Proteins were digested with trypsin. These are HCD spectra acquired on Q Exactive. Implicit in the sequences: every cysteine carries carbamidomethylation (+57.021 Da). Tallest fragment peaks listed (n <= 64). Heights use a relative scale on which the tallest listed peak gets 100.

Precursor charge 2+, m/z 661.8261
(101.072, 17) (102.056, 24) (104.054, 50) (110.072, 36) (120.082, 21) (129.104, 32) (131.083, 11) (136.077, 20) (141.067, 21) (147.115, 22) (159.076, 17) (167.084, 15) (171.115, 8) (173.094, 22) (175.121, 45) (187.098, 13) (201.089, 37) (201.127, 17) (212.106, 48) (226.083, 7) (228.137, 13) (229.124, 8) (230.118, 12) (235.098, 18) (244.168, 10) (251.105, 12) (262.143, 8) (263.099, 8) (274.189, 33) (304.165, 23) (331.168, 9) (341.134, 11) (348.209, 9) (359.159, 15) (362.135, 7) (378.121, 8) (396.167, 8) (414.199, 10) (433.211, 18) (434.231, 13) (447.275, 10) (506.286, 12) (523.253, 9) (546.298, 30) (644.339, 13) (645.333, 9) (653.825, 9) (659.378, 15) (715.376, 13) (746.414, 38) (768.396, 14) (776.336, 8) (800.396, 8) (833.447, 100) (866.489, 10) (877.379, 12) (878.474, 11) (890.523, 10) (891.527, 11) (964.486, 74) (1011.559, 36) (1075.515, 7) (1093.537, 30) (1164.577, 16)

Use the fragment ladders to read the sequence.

Precursor at m/z 661.8261 and 2+, hence neutral mass 1321.638 Da.

Start at 19.018 (water plus a proton) and follow the y series from the C-terminus:
y1 175.121: +156.103 = R
y2 304.165: +129.044 = E
y3 433.211: +129.046 = E
y4 546.298: +113.087 = L/I
y5 659.378: +113.080 = L/I
y6 746.414: +87.036 = S
y7 833.447: +87.033 = S
y8 964.486: +131.039 = M
y9 1093.537: +129.051 = E
y10 1164.577: +71.040 = A
MH+ - last y ion: 158.07 = a gap (could be A + S, or G + T, in either order)

From the N-terminus, the b series, with one proton (1.007) as its origin:
b2 159.076: +158.069 = a gap (could be A + S, or G + T, in either order)
b3 230.118: +71.042 = A
b4 359.159: +129.041 = E

So far the sequence reads [gap 158.069]AEMSSLLEER, with masses in place of the unread parts. Read L as L or I.

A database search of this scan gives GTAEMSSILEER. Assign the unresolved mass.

The gap of 158.069 is GT, calculated 158.069.
The peptide's calculated mass is 1321.618 Da.

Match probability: 99%
Fragment ions: imm. E (102.056), imm. M (104.054), a2 (131.083), b2-H2O (141.067), b2 (159.076), int TA (173.094), y1 (175.121), int AE (201.089), int SI (201.127), b3-H2O (212.106), b3 (230.118), y2 (304.165), a4 (331.168), b4 (359.159), y3 (433.211), y4 (546.298), y5 (659.378), y6 (746.414), y7 (833.447), y8 (964.486), y9-H2O (1075.515), y9 (1093.537), y10 (1164.577)